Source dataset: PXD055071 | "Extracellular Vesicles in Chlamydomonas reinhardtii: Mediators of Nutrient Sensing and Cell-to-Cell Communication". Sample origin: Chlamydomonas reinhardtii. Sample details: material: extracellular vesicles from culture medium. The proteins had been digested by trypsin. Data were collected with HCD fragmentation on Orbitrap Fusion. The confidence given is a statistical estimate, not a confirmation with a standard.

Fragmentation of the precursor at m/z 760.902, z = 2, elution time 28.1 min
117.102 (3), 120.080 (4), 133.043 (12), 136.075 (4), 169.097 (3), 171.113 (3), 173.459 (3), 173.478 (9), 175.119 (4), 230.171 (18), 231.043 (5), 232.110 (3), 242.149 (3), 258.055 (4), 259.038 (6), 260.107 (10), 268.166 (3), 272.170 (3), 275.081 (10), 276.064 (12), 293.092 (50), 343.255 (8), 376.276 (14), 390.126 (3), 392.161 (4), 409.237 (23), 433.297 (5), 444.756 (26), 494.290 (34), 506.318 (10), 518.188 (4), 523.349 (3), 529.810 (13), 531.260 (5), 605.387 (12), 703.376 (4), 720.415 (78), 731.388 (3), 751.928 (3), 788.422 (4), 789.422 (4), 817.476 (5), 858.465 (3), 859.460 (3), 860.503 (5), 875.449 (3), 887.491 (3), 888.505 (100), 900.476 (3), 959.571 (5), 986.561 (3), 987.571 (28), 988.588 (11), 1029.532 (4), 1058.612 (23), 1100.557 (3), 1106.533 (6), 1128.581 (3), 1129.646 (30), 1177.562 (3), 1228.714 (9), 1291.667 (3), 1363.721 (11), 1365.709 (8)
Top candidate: (+229.16)-LYVDPAVAAVC(+57.02)N
Assignment confidence: 0.99
Modified residues: a TMT 6/10/11-plex tag on the N-terminus and carbamidomethylation on C11
Formula: C65[13C]4H110N15[15N]O20S
Matched intensity: 61%
Backbone bonds with an ion: 9 of 11
Source protein: Pherophorin-C3 protein (CHLRE_06g278162v5, Q3HTK4)
Position in protein: 317-328
Protein's organism: Chlamydomonas reinhardtii
Cleavage: one end was not made by the enzyme
Order not fixed by the main ion series: P5-A6, C11-N12
Explained peaks: 133.043 immonium C(cam), 136.075 immonium Y, 169.097 PA internal, 171.113 AV internal, 230.171 cleaved tag, 232.110 VC(+57.02)-CO internal, 242.149 AVA internal, 260.107 VC(+57.02) internal, 268.166 PAV internal, 275.081 y2-H2O, 276.064 y2-NH3, 293.092 y2, 343.255 b1, 392.161 y3, 506.318 b2, 605.387 b3, 720.415 b4, 888.505 b6, 987.571 b7, 1058.612 b8, 1129.646 b9, 1228.714 b10